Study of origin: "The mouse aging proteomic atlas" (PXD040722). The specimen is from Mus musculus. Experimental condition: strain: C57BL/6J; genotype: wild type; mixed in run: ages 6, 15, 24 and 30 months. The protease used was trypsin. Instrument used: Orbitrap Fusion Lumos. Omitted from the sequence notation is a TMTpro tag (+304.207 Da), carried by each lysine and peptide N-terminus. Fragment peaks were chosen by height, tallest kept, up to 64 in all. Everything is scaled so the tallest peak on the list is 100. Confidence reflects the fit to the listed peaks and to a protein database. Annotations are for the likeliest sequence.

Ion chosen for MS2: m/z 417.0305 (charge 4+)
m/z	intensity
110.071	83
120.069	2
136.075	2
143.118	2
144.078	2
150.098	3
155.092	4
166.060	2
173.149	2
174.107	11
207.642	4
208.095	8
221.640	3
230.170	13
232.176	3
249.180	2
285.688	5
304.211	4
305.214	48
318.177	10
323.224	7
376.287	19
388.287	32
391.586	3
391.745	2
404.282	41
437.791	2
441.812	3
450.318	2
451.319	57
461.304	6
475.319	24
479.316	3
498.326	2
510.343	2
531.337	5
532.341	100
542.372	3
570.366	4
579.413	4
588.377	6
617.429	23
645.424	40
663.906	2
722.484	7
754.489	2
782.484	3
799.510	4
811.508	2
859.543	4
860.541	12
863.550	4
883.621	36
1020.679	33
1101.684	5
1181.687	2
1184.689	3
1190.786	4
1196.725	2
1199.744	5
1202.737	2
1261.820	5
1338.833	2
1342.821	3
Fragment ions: y1 451.319, y2 883.621, y3 1020.679, y5 1190.786, y6 1261.820, b1 404.282, b2 475.319, b3 532.341, b4 645.424, b5 782.484, b5²⁺ 391.745, a1 376.287, a4 617.429, a5 754.489, int HK-CO 542.372, int HK 570.366, imm. H 110.071, intact tag 305.214
Rank 1: VAGIHKK (prob. 99%)
Formula: C58[13C]21H136N14[15N]6O17
Calculated monoisotopic mass: 1664.0919 Da
Precursor error: +0.6 ppm
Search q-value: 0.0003
Source protein: Large ribosomal subunit protein eL13 (Rpl13, P47963)
Location: 83-89